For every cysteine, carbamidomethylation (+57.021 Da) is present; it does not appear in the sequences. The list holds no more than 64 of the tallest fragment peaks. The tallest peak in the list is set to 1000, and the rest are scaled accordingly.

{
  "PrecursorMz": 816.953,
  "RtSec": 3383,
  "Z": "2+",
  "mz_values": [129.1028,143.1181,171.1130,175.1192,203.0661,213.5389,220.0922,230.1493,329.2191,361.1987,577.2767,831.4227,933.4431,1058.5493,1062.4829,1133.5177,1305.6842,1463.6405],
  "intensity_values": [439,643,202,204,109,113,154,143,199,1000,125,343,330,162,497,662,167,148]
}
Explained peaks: y7 831.4227 | y1 175.1192 | b3 329.2191 | y9 1058.5493 | b2 230.1493
Sequence: TKVFVNLPTTDLER
Assignment confidence: 0.90
Could also be: nothing close
Mods: none; Theoretical neutral mass: 1631.8883 Da; Matched intensity: 19%; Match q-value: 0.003; Order not fixed by the main ion series: T1-K2, F4-V5, N6-L7, P8-E13
Likely co-fragmented peptide: AVSDQAEDGALTDWR, 2+, precursor 817.38. Ions: b2 171.1130 | y2 361.1987 | y4 577.2767 | y8 933.4431 | y9 1062.4829 | y10 1133.5177 | y13 1463.6405

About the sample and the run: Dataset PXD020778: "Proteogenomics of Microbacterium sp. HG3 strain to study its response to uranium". The specimen is from Microbacterium sp. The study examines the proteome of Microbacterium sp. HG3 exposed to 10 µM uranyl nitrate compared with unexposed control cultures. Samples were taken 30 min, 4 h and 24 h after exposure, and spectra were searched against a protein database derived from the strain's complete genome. Experimental condition: strain: HG3. The digestion used trypsin. Acquisition was done on Q Exactive HF.